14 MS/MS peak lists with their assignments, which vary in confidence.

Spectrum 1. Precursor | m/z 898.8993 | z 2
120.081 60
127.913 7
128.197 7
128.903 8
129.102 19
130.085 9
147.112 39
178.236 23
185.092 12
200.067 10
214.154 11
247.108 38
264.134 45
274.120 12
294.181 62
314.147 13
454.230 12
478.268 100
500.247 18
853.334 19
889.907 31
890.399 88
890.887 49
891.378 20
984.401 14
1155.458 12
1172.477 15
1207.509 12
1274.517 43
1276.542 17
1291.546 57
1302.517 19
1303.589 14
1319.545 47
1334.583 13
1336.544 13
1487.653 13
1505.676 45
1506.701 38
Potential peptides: {"QYGGGPGVDMTSFPSFK with a sodium ion in place of a proton (+21.982 Da); the site is not settled": "90%"}
Explained peaks: imm(F) at 120.081, y1-H2O at 129.102, y1-NH3 at 130.085, y1 at 147.112, PS internal at 185.092, a2 at 264.134, b2-H2O at 274.120, y2 at 294.181, y4 at 478.268, b9 at 853.334, precursor-H2O^2 at 889.907, precursor-NH3^2 at 890.399, b10 at 984.401, b12-NH3 at 1155.458, b12 at 1172.477, a13 at 1291.546, b13-NH3 at 1302.517, b13 at 1319.545, y12 at 1334.583, y15-H2O at 1487.653, y15 at 1505.676

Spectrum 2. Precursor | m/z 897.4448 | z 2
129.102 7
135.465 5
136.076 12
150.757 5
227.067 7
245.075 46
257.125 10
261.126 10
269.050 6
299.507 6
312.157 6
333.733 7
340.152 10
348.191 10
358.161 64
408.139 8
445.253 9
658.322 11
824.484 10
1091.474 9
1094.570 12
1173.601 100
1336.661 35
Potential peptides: {"EDLVYPYALAFYSNK selected as M+1": "90%"}
Intensity explained: 77% | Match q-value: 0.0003
Explained peaks: y1-H2O at 129.102, imm(Y) at 136.076, b2-H2O at 227.067, b2 at 245.075, YP internal at 261.126, b3-H2O at 340.152, y3 at 348.191, b3 at 358.161, y5 at 658.322, y10 at 1173.601, y11 at 1336.661

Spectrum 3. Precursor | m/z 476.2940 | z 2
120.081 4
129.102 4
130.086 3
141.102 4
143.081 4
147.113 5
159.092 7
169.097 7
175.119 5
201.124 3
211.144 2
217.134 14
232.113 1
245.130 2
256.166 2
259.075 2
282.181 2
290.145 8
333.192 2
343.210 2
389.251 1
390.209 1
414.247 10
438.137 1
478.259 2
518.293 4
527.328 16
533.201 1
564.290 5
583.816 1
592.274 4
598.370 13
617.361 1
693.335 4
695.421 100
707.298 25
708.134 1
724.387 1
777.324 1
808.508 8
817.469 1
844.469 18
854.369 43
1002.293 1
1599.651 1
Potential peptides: {"AALPALAAPR selected as M+1": "99%"}
Intensity explained: 50% | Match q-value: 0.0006
Explained peaks: PA-CO internal at 141.102, b2 at 143.081, PA internal at 169.097, y1 at 175.119, LP internal at 211.144, b3 at 256.166, ALP internal at 282.181, y3 at 343.210, y4 at 414.247, y5 at 527.328, y6 at 598.370, y7 at 695.421, y8 at 808.508

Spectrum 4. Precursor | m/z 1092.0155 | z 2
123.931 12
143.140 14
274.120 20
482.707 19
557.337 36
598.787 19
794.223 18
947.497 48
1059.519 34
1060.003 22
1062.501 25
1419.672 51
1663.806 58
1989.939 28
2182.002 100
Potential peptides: {"LC[Carbamidomethyl]M[Oxidation]VDKDELDTTGMPLTAR selected as M+1": "60%", "anything else": "40%"}
Explained peaks: b2 at 274.120, y5 at 557.337, y9 at 947.497, precursor-CH4SO^2 at 1059.519, y13 at 1419.672

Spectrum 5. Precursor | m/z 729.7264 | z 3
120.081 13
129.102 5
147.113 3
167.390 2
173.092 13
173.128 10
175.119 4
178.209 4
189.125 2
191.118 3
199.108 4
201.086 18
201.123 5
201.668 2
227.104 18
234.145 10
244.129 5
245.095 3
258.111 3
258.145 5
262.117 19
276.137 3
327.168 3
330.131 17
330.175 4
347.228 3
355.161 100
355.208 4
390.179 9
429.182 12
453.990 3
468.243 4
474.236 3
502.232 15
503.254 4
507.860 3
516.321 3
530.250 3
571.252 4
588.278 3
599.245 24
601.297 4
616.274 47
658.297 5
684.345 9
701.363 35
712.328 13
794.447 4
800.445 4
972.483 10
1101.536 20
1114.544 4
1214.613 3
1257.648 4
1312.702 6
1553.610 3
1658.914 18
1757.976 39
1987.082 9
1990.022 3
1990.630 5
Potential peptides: {"AEEVVAQSGTRLADDVVVLSK selected as M+1": "90%"}
Intensity explained: 22% | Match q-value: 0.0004
Explained peaks: y1-H2O at 129.102, y1 at 147.113, a2 at 173.092, b2 at 201.086, y2 at 234.145, b3 at 330.131, y3 at 347.228, y15^2 at 794.447, b13 at 1312.702, y16 at 1658.914, y17 at 1757.976

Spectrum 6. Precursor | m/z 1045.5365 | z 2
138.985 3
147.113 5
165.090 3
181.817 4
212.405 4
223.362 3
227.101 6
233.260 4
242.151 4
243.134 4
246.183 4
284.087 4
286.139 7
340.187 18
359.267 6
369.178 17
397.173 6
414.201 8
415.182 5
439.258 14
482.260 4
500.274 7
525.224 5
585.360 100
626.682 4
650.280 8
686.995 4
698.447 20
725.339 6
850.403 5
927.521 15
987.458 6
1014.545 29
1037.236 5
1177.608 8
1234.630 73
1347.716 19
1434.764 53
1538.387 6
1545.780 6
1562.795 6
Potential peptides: {"IEN[Deamidated]GLQSLGYSGGDIPELVK": "90%"}
Precursor mass error: +0.3 ppm | Intensity explained: 71%
Explained peaks: y1 at 147.113, PE internal at 227.101, LQ internal at 242.151, b2 at 243.134, y2 at 246.183, N[Deamidated]GL internal at 286.139, IPE internal at 340.187, y3 at 359.267, b4-H2O at 397.173, N[Deamidated]GLQ internal at 414.201, b4 at 415.182, PELV internal at 439.258, y5 at 585.360, y6 at 698.447, b7-H2O at 725.339, y9 at 927.521, y10 at 1014.545, y11 at 1177.608, y12 at 1234.630, y13 at 1347.716, y15-NH3 at 1545.780, y15 at 1562.795

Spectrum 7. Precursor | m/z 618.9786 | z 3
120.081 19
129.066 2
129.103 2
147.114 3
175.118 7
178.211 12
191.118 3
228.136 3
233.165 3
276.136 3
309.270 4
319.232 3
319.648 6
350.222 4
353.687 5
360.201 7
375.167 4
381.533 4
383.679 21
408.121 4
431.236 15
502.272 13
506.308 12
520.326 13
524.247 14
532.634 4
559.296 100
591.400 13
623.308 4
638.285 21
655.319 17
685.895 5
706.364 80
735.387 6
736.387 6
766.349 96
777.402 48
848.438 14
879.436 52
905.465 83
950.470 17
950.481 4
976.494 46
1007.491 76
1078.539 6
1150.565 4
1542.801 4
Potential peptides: {"[Carbamyl]-EHTLNQLAGAAFGAAGQR": "75%", "anything else": "25%"}
Explained peaks: imm(F) at 120.081, AG internal at 129.066, y1 at 175.118, LN internal at 228.136, AFG internal at 276.136, b5^2 at 319.648, y7^2 at 353.687, y3 at 360.201, b6-NH3^2 at 375.167, b6^2 at 383.679, y4 at 431.236, y5 at 502.272, b4 at 524.247, y6 at 559.296, b5 at 638.285, y7 at 706.364, b6 at 766.349, y8 at 777.402, y9 at 848.438, b7 at 879.436, y10 at 905.465, b8 at 950.470, y11 at 976.494, b9 at 1007.491, b10 at 1078.539

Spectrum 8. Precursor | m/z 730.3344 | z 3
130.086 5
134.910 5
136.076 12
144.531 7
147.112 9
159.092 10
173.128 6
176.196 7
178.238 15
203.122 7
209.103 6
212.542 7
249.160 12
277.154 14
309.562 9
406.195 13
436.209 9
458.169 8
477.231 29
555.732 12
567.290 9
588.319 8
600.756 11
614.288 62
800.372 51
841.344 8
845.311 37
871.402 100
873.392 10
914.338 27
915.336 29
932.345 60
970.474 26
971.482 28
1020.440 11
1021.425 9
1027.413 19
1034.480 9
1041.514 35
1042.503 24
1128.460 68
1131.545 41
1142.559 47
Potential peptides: {"M[Oxidation]THSQEDSLTAVAWHASGDK selected as M+2": "95%"}
Intensity explained: 74% | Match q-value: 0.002
Explained peaks: y1-NH3 at 130.086, y1 at 147.112, imm(W) at 159.092, HA internal at 209.103, y4 at 406.195, y8^2 at 436.209, b8-NH3^2 at 458.169, y5 at 477.231, b11-NH3^2 at 600.756, y6 at 614.288, y7 at 800.372, b7 at 845.311, y8 at 871.402, b8-H2O at 914.338, b8-H2O 13C at 915.336, b8 at 932.345, y9 at 970.474, y9 13C at 971.482, b9-H2O at 1027.413, y10 at 1041.514, b10-H2O at 1128.460, y11 at 1142.559

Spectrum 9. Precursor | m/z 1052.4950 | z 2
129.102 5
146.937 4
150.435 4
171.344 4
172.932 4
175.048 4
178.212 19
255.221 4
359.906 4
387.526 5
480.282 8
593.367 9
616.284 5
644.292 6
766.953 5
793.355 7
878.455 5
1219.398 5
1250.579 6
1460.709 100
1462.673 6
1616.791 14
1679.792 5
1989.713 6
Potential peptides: {"KDEN[Deamidated]GVPINEENFEEAIR": "60%", "anything else": "40%"}
Explained peaks: b6 at 644.292, y10 at 1250.579, y12 at 1460.709, y14 at 1616.791

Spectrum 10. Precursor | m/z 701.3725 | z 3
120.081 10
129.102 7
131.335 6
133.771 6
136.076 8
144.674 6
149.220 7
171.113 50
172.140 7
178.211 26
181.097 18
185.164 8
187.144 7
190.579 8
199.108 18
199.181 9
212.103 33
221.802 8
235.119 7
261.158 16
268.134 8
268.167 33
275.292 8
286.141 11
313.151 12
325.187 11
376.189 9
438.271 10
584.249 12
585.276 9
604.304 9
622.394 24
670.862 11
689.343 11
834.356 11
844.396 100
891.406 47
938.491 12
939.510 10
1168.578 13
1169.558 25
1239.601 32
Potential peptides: {"GGPTPGLLGIAPNIPHSFN[Deamidated]NK": "85%", "anything else": "15%"}
Precursor mass error: +0.0 ppm | Intensity explained: 43% | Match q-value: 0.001
Explained peaks: imm(F) at 120.081, y1-H2O at 129.102, b3 at 212.103, y2 at 261.158, PGL internal at 268.167, b4 at 313.151, PNI internal at 325.187, y3 at 376.189, PGLLG internal at 438.271, PHSFN[Deamidated] internal at 584.249, y7 at 844.396, y10 at 1168.578, y11 at 1239.601

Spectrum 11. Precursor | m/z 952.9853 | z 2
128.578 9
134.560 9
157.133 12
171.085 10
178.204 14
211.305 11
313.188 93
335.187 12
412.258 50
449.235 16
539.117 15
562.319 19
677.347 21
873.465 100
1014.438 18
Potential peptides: {"ALQVVEGM[Oxidation]STPVDLSNTK": "90%"}
Precursor mass error: -0.0 ppm | Intensity explained: 76% | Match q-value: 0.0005
Explained peaks: a2 at 157.133, b3 at 313.188, b4 at 412.258, y4 at 449.235, y5 at 562.319, y6 at 677.347, y8 at 873.465

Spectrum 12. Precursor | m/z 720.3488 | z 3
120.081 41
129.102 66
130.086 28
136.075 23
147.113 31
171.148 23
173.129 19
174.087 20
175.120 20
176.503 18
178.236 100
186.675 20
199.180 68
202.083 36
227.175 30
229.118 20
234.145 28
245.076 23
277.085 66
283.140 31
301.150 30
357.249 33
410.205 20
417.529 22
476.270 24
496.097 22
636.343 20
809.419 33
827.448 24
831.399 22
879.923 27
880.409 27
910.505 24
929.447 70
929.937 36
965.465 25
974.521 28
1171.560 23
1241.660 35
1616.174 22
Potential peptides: {"NSVVEDSQKAYQDAFEISK selected as M+1": "90%"}
Intensity explained: 37% | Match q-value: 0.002
Explained peaks: imm(F) at 120.081, y1-H2O at 129.102, y1-NH3 at 130.086, imm(Y) at 136.075, y1 at 147.113, a2 at 174.087, b2 at 202.083, y2 at 234.145, b3-H2O at 283.140, b3 at 301.150, y4 at 476.270, y15^2 at 879.923, y16^2 at 929.447, y10 at 1171.560

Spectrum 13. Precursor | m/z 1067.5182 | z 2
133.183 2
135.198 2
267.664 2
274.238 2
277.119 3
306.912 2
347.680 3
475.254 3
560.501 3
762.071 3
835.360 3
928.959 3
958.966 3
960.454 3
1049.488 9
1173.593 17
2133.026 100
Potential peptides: {"FEESEGRLPKPWSDADAAK selected as M+1": "60%", "anything else": "40%"}
Explained peaks: b2 at 277.119, y5 at 475.254, b7 at 835.360, y17^2 at 928.959, y9 at 960.454, b10 at 1173.593, precursor at 2133.026

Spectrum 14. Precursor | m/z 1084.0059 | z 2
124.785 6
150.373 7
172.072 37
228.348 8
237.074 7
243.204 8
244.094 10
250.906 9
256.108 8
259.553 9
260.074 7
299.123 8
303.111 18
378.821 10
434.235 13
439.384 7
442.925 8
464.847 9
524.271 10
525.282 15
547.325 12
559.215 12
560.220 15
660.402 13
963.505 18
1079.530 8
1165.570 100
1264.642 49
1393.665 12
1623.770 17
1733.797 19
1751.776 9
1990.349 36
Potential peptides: {"GNMIQDNEVSDTSDIITSAR selected as M+1": "90%"}
Intensity explained: 56% | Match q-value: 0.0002
Explained peaks: b2 at 172.072, QD internal at 244.094, b3 at 303.111, y4 at 434.235, y5 at 547.325, y6 at 660.402, y9 at 963.505, y11 at 1165.570, y12 at 1264.642, y13 at 1393.665, y16-NH3 at 1733.797

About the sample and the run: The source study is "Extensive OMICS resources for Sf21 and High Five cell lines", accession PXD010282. Species in the dataset: Spodoptera frugiperda and Trichoplusia ni. Proteins were digested with trypsin. The software merged each recognised isotope cluster into one peak at charge 1.